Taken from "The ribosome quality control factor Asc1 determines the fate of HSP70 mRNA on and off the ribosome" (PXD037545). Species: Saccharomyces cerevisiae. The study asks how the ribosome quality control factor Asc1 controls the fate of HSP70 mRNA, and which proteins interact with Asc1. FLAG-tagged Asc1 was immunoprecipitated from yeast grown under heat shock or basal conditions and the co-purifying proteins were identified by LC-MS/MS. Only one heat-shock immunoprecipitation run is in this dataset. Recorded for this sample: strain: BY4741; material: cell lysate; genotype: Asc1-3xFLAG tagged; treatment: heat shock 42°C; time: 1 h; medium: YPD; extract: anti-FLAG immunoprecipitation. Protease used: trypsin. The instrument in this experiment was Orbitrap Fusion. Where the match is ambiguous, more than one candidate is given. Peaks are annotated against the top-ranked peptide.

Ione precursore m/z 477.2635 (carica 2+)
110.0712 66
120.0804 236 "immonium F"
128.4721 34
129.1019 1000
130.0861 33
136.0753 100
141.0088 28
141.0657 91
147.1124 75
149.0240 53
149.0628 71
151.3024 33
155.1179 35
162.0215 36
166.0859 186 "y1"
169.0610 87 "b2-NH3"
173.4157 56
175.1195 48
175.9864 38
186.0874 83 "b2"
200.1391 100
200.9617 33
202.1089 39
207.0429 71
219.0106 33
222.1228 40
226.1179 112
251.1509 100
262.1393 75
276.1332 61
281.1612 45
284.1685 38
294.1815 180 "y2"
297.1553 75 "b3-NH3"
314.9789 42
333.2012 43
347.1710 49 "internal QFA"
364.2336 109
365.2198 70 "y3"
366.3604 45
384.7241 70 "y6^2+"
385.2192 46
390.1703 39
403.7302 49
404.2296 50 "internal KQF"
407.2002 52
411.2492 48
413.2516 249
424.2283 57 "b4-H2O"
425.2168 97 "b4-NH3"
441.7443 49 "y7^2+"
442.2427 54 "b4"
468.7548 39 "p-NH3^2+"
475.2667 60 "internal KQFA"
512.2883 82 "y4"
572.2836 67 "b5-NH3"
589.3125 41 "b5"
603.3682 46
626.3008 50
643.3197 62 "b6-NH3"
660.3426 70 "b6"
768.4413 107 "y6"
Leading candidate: ANKQFAKF
Match probability: 98%
Calculated mass: 952.5131 Da
Precursor error: -0.6 ppm
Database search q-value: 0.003
From protein: Small ribosomal subunit protein uS17A (RPS11A, P0CX47)
Location: 149-156
Taxon: Saccharomyces cerevisiae
Order taken from the database: K3-Q4